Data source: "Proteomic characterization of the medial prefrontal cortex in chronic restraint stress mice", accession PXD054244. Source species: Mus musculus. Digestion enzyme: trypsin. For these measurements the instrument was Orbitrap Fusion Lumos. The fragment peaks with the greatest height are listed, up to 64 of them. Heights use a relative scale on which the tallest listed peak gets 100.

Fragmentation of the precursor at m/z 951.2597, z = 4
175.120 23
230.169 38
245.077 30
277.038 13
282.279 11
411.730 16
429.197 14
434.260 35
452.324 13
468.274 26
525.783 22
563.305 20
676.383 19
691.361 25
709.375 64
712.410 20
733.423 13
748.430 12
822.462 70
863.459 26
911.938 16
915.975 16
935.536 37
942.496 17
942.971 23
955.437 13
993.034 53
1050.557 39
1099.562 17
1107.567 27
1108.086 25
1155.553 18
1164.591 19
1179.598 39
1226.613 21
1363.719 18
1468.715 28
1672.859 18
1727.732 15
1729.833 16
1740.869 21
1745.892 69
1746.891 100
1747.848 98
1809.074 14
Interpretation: [+304.2071]-ESTSLLDELALINNGSDK[+304.2071]GNEQEK[+304.2071]ER
Conf.: strong
Modified residues: a TMTpro tag on the N-terminus, a TMTpro tag on K18 and a TMTpro tag on K24
Calculated mass: 3801.0214 Da
Precursor mass error: -3.1 ppm
Share of listed intensity explained: 33%
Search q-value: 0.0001
Species: Mus musculus
Ions assigned: 175.120 = y(1)+, 429.197 = int DELA, 434.260 = b(1)+, 691.361 = b(4)-H2O+, 709.375 = b(4)+, 733.423 = int K[+304.2071]GNE, 822.462 = b(5)+, 935.536 = b(6)+, 993.034 = y(12)++, 1050.557 = b(7)+, 1179.598 = b(8)+, 1363.719 = b(10)+